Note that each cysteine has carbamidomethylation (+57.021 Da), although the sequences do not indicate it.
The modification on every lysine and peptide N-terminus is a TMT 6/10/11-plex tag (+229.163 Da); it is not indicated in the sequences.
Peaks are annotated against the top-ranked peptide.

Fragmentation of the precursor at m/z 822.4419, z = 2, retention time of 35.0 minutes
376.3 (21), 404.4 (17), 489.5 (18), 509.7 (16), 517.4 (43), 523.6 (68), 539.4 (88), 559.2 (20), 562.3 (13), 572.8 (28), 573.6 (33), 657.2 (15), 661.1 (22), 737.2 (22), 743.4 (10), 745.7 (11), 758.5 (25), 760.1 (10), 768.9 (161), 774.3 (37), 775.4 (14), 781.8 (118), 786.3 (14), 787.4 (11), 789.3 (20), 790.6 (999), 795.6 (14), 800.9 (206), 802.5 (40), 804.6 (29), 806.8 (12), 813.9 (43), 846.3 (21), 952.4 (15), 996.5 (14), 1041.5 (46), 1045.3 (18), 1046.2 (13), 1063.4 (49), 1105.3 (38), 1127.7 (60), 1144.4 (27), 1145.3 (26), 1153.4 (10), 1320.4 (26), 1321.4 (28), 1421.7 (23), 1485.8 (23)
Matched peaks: nothing assigned
Match: no confident match

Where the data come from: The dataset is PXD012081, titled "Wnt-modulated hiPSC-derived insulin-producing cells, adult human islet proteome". Sample from Homo sapiens. Sample conditions: run type: fraction series; material: hiPSC-derived pancreatic endocrine cells and adult pancreatic islets (mixed in TMT pool); extract: basic pH reversed-phase peptide fraction. Cleavage enzyme: trypsin. Fragmentation by CID; spectra measured on Orbitrap Fusion. Fragment masses are of low resolution, good to about 0.5 m/z.